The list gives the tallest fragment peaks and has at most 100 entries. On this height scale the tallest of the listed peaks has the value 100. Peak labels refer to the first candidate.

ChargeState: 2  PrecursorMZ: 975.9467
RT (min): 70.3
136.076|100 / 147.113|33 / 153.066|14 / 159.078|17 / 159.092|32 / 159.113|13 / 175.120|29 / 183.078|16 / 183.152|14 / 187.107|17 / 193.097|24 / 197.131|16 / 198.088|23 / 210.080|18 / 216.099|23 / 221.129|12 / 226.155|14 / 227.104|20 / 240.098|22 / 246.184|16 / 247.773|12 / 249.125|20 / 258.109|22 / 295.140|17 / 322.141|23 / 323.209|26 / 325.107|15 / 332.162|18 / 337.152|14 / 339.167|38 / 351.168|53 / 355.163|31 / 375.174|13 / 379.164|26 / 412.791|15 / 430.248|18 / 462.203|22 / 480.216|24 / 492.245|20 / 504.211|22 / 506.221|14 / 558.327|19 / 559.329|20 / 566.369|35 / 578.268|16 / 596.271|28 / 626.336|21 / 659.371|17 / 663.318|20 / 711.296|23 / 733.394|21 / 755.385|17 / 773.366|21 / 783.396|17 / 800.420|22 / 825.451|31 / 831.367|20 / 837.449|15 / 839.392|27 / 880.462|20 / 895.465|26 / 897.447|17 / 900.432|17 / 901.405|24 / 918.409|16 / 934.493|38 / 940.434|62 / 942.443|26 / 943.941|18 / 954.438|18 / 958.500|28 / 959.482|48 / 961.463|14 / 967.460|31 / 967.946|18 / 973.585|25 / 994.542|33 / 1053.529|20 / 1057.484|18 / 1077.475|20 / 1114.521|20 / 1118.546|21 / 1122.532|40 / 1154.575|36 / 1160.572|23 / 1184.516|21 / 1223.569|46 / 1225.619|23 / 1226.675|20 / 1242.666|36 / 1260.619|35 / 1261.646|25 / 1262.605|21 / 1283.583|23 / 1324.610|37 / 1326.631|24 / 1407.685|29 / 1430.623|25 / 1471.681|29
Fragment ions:
147.113 → y1 +K
246.184 → y2 +V
626.336 → y4 +H[+57.0215]W
773.366 → y5 +M[+15.9949]
1122.532 → y7 +YW
1223.569 → y8 +T
1324.610 → y9 +T
1471.681 → y10 +F
940.434 → y14 2+
159.078 → b2 +AS
216.099 → b3 +G
379.164 → b4 +Y
480.216 → b5 +T
895.465 → y6-CH4SO
942.443 → y6-NH3
1260.619 → y9-CH4SO
1407.685 → y10-CH4SO
198.088 → b3-H2O
462.203 → b5-H2O
351.168 → a4
322.141 → internal-GYT
136.076 → Imm-Y
159.092 → Imm-W
Proposed peptides:
- ASGYTFTTYWM[+15.9949]H[+57.0215]WVK, likely

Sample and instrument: Species sampled: Mus musculus. The sample was digested using trypsin. Fragmentation by HCD; spectra measured on Q Exactive HF.